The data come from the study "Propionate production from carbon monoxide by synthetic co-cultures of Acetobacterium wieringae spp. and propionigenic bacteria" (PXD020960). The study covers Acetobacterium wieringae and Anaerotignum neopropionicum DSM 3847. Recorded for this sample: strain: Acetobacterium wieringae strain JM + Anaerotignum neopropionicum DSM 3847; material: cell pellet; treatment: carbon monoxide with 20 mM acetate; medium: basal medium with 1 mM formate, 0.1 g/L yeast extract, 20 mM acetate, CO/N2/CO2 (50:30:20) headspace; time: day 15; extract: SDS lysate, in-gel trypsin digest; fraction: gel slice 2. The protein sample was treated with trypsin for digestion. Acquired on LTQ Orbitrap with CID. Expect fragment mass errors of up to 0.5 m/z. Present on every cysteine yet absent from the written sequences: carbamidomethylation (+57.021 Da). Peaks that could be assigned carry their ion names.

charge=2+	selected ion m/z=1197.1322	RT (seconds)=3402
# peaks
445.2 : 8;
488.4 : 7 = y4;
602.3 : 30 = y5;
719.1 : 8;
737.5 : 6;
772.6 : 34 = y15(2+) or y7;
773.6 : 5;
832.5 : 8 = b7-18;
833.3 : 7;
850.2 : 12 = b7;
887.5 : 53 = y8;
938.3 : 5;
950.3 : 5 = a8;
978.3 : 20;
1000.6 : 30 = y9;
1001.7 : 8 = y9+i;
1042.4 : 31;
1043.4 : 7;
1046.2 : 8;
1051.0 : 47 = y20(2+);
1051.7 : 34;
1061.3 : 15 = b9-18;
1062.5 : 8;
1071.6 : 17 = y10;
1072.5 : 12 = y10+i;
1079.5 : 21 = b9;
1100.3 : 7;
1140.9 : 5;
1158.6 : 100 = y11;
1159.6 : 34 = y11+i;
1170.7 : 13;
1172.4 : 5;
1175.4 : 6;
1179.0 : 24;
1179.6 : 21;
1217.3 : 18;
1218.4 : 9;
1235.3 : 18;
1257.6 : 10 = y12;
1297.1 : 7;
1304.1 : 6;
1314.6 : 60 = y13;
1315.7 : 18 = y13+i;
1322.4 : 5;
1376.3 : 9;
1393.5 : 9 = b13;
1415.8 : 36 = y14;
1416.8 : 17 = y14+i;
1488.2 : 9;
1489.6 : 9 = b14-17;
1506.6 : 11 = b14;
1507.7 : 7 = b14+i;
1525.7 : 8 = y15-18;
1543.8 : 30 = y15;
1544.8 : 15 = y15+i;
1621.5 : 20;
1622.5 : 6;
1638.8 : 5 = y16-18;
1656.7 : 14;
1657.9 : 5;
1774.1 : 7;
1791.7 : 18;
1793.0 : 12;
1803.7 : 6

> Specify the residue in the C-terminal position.
Arginine [R].

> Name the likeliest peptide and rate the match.
EYPAEFIQTGVSAIDGLNTLVR
Confidence: fairly confident, 90%
Close rivals: none found

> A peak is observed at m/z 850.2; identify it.
The ion b7 gives the peak at m/z 850.2; it corresponds to the first 7 residues (EYPAEFI), charge 1+.

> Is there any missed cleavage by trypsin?
Zero.

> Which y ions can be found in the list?
y4, y5, y8, y9, y10, y11, y12, y13, y14, y15 and y20.